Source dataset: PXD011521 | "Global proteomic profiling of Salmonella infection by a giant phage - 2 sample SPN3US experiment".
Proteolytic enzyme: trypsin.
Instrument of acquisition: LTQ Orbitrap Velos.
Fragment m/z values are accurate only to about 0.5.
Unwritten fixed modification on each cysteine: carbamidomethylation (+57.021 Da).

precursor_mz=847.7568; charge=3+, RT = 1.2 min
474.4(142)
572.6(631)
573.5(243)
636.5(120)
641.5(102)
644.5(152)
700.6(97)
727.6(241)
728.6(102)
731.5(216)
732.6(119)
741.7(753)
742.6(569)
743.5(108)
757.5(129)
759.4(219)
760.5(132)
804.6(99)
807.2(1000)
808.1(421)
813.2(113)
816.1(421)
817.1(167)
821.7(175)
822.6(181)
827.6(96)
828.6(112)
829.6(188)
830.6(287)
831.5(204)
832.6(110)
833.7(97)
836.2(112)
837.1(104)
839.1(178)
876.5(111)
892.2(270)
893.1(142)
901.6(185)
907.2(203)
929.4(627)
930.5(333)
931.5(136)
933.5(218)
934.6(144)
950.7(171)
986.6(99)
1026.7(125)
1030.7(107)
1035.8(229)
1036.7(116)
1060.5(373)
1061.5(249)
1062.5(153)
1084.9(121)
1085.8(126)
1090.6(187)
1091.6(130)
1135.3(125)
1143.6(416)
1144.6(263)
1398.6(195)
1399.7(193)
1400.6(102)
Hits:
- LEEVGCAAVMPLGAPIGSNQGLETK (90%)
Modified residues: only the fixed ones
Chemical formula: C108H181N29O37S2
Calculated mass: 2540.2615 Da
Error: -5.1 ppm
Intensity explained: 46%
Cleavages seen: 9 of 24
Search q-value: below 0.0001
Precursor neutral mass: 2540.249 Da
Stretches of unproven order: L1-E3, V4-A7, A8-V9, P11-L12, G13-A14, P15-I16, S18-G21, L22-K25
Peak labels:
474.4(142) (unknown)
572.6(631) (y11^2)
573.5(243) (unknown)
636.5(120) (y13^2)
641.5(102) (unknown)
644.5(152) (unknown)
700.6(97) (unknown)
727.6(241) (unknown)
728.6(102) (unknown)
731.5(216) (unknown)
732.6(119) (unknown)
741.7(753) (y15^2)
742.6(569) (unknown)
743.5(108) (unknown)
757.5(129) (unknown)
759.4(219) (b7)
760.5(132) (b7 13C)
804.6(99) (unknown)
807.2(1000) (y16^2)
808.1(421) (unknown)
813.2(113) (unknown)
816.1(421) (unknown)
817.1(167) (unknown)
821.7(175) (unknown)
822.6(181) (unknown)
827.6(96) (unknown)
828.6(112) (unknown)
829.6(188) (unknown)
830.6(287) (unknown)
831.5(204) (unknown)
832.6(110) (unknown)
833.7(97) (unknown)
836.2(112) (unknown)
837.1(104) (unknown)
839.1(178) (unknown)
876.5(111) (y8)
892.2(270) (y18^2)
893.1(142) (unknown)
901.6(185) (unknown)
907.2(203) (unknown)
929.4(627) (b9)
930.5(333) (b9 13C)
931.5(136) (unknown)
933.5(218) (y9)
934.6(144) (y9 13C)
950.7(171) (unknown)
986.6(99) (unknown)
1026.7(125) (b21^2)
1030.7(107) (unknown)
1035.8(229) (unknown)
1036.7(116) (unknown)
1060.5(373) (b10)
1061.5(249) (b10 13C)
1062.5(153) (unknown)
1084.9(121) (unknown)
1085.8(126) (y22^2)
1090.6(187) (unknown)
1091.6(130) (unknown)
1135.3(125) (unknown)
1143.6(416) (y11)
1144.6(263) (y11 13C)
1398.6(195) (b14)
1399.7(193) (b14 13C)
1400.6(102) (unknown)